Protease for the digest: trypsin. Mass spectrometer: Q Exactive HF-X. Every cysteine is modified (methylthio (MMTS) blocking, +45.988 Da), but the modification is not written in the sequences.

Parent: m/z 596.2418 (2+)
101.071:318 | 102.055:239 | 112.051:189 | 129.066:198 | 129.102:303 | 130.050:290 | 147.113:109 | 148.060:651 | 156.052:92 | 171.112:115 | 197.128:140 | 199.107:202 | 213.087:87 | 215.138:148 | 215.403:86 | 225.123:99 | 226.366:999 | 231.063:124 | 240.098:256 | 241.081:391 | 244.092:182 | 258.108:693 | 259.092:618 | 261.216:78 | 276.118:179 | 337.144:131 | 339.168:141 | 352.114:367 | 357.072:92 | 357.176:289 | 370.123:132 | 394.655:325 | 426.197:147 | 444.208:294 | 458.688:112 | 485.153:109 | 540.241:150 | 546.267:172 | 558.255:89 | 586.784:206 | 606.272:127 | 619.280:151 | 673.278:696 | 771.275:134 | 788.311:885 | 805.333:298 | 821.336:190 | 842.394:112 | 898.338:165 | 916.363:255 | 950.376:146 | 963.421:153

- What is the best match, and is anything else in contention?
  TPSASNDDQQE
Match confidence: 95%
Other contenders: none found

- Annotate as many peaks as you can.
    148.06 y1 +E
  276.12 y2 +Q
  199.11 b2 +TP
  357.18 b4 +SA
  444.21 b5 +S
  558.26 b6 +N
  673.28 b7 +D
  788.31 b8 +D
  916.36 b9 +Q
  130.05 y1-H2O
  258.11 y2-H2O
  259.09 y2-NH3
  339.17 b4-H2O
  426.20 b5-H2O
  540.24 b6-H2O
  771.28 b8-NH3
  171.11 a2
  231.06 internal DD
  244.09 internal DQ
  101.07 imm. Q
  102.06 imm. E

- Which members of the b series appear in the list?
  b2, b4, b5, b6, b7, b8 and b9.

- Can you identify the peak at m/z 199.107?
  That peak, m/z 199.107, is b2: the first 2 residues (TP), charge 1+.

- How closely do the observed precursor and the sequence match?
  Theory gives m/z 596.2416; the error is then +0.3 ppm.